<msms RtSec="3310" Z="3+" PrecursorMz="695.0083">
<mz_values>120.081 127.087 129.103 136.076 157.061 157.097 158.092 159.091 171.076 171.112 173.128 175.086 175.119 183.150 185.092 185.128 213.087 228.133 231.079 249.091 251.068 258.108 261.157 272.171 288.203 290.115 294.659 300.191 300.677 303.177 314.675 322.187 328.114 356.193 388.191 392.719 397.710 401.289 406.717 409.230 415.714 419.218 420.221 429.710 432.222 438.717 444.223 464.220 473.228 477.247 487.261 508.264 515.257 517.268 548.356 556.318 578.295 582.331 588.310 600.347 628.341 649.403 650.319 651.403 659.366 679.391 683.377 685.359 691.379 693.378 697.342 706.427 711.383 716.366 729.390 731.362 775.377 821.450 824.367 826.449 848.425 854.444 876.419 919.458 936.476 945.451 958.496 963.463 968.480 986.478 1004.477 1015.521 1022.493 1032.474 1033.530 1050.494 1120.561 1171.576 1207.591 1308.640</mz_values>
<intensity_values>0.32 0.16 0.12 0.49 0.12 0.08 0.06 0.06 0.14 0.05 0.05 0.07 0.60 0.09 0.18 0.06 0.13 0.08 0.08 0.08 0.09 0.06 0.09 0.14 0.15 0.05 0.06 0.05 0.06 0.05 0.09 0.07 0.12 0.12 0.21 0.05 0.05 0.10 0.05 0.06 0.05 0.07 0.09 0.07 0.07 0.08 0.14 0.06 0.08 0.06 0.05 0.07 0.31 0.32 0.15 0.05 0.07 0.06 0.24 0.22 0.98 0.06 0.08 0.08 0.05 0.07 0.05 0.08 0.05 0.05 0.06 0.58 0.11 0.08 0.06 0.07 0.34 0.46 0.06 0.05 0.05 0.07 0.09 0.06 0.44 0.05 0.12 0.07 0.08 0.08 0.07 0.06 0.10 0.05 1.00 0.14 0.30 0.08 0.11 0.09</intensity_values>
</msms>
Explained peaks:
175.119: y1 +R
288.203: y2 +I
401.289: y3 +I
548.356: y4 +F
649.403: y5 +T
706.427: y6 +G
821.450: y7 +D
936.476: y8 +D
1033.530: y9 +P
517.268: y9²⁺
1120.561: y10 +S
1207.591: y11 +S
1308.640: y12 +T
158.092: b3²⁺ +SRA
444.223: b4 +E
515.257: b5 +A
628.341: b6 +L
314.675: b6²⁺
775.377: b7 +M[Oxidation]
388.191: b7²⁺
876.419: b8 +T
438.717: b8²⁺
963.463: b9 +S
1050.494: b10 +S
919.458: y8-NH3
1015.521: y9-H2O
508.264: y9-H2O²⁺
711.383: b7-CH4SO
429.710: b8-H2O²⁺
945.451: b9-H2O
473.228: b9-H2O²⁺
1032.474: b10-H2O
487.261: a5
600.347: a6
848.425: a8
1022.493: a10
157.097: internal SP-CO
185.092: internal SP
185.128: internal AL
213.087: internal PD
231.079: internal M[Oxidation]T-H2O
249.091: internal M[Oxidation]T
328.114: internal PDD
120.081: imm F
Leading candidate: SRAEALM[Oxidation]TSSPDDGTFIIR
Est. probability: 0.99
Competing matches: -
Modified residues: oxidation on M7; Chemical formula: C87H143N25O32S; Monoisotopic mass: 2082.0052 Da; Share of listed intensity explained: 65%; Bonds covered: 16 of 18; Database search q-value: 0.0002; Protein: Non-specific protein-tyrosine kinase (PTSG_10626, F2URW6); Species: Salpingoeca rosetta; Neutral mass: 2082.003 Da; Residues the ladder does not order: S1-A3

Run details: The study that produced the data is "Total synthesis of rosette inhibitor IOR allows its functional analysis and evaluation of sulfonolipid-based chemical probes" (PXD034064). Digest: trypsin.